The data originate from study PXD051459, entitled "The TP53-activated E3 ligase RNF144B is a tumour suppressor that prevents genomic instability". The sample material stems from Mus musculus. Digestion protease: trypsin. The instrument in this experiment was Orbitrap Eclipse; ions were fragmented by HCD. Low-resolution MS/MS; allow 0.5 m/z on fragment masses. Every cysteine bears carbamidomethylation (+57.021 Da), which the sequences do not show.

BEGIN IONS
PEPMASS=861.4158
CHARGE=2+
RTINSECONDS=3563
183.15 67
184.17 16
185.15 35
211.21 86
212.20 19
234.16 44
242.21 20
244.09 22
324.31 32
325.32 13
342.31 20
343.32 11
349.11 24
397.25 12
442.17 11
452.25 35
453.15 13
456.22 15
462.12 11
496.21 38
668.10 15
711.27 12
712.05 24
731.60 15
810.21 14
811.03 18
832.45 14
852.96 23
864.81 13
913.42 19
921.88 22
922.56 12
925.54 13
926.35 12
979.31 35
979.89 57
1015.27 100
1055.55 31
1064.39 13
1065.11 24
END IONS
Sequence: PLLQSEEDVSQFDSK, 99%
PTMs: none
Theoretical neutral mass: 1720.8156 Da
Precursor mass error: +0.9 ppm
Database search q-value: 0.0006
Source protein: Ribosomal protein S6 kinase beta-1 (Rps6kb1, Q8BSK8)
Species: Mus musculus
Measured neutral mass: 1720.817 Da
Assignments: y(2) (234.16) | y(3) (349.11) | y(4) (496.21) | y(6) (711.27) | y(8) (925.54) | b(2) (211.21) | b(3) (324.31) | b(4) (452.25) | a(2) (183.15) | b(4) M+1 (453.15)